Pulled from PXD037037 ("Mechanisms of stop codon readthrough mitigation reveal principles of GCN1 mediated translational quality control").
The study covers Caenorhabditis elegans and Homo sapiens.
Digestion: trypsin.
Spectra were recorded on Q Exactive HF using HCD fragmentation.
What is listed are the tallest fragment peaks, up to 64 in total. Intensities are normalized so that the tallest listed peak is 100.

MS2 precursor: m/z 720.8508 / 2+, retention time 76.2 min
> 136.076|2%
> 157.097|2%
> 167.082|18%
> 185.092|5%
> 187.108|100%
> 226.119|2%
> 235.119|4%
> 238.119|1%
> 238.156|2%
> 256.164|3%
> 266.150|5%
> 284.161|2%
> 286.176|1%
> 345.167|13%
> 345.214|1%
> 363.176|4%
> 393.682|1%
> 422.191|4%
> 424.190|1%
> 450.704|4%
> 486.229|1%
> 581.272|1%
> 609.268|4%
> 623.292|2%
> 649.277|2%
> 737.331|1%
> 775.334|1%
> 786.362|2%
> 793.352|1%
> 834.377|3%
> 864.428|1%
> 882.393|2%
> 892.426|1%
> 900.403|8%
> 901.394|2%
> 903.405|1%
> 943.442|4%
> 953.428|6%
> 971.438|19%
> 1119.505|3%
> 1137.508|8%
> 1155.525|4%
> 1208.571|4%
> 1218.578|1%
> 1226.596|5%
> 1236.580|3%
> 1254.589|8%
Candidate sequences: {"HPQPYYGGAPSVPA": "99%"}
Modifications: none
Elemental formula: C67H93N17O19
Error: +2.6 ppm
Backbone bonds with an ion: 9 of 13
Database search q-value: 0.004
Protein match: PERMeable eggshell (perm-4, O44144)
Cleavage: one end was not made by the enzyme
Order not shown by the fragments: H1-P2, P4-Y5, P10-S11, P13-A14
Peak identities:
> 136.076|2% <immonium Y>
> 157.097|2% <PS-CO internal>
> 167.082|18% <PS-H2O internal>
> 185.092|5% <PS internal>
> 187.108|100% <y2+>
> 226.119|2% <PQ internal>
> 235.119|4% <b2+>
> 238.119|1% <?>
> 238.156|2% <?>
> 256.164|3% <?>
> 266.150|5% <PSV-H2O internal>
> 284.161|2% <PSV internal>
> 286.176|1% <y3+>
> 345.167|13% <b3-H2O+>
> 345.214|1% <?>
> 363.176|4% <b3+>
> 393.682|1% <?>
> 422.191|4% <b7++>
> 424.190|1% <PYY internal>
> 450.704|4% <b8++>
> 486.229|1% <b9++>
> 581.272|1% <?>
> 609.268|4% <PYYGGA internal>
> 623.292|2% <b5+>
> 649.277|2% <?>
> 737.331|1% <?>
> 775.334|1% <?>
> 786.362|2% <b6+>
> 793.352|1% <?>
> 834.377|3% <?>
> 864.428|1% <?>
> 882.393|2% <b8-H2O+>
> 892.426|1% <?>
> 900.403|8% <b8+>
> 901.394|2% <?>
> 903.405|1% <?>
> 943.442|4% <a9+>
> 953.428|6% <b9-H2O+>
> 971.438|19% <b9+>
> 1119.505|3% <?>
> 1137.508|8% <b11-H2O+>
> 1155.525|4% <b11+>
> 1208.571|4% <?>
> 1218.578|1% <?>
> 1226.596|5% <a12+>
> 1236.580|3% <b12-H2O+>
> 1254.589|8% <b12+>